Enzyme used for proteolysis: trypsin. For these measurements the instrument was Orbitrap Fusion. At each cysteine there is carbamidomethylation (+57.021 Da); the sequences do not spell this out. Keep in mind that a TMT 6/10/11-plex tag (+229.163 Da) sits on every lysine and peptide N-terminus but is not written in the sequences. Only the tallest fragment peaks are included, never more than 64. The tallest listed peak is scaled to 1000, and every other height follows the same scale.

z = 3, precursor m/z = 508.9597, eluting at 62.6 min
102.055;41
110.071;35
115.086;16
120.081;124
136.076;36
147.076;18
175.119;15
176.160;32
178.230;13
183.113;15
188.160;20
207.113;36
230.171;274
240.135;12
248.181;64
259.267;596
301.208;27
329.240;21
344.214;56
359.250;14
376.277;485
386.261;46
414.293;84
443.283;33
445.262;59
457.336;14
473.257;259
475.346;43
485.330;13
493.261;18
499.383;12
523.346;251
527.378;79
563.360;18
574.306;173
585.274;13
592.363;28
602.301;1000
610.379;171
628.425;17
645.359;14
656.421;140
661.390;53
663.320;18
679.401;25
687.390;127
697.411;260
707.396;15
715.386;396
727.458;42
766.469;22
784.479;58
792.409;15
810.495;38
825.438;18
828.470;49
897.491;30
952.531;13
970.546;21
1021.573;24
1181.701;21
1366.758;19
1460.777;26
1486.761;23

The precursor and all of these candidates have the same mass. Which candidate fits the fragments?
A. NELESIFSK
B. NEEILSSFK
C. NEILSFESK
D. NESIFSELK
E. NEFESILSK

(B)
Count the b and y ions that match: 6 for A, 10 for B, 3 for C, 3 for D and 3 for E.

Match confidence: 0.99
Matched peaks:
376.277  y1
523.346  y2
610.379  y3
697.411  y4
810.495  y5
344.214  b1
473.257  b2
602.301  b3
715.386  b4
828.470  b5
359.250  y1-NH3
592.363  y3-H2O
679.401  y4-H2O
585.274  b3-NH3
897.491  b6-H2O
445.262  a2
574.306  a3
687.390  a4
102.055  imm E
120.081  imm F
230.171  cleaved tag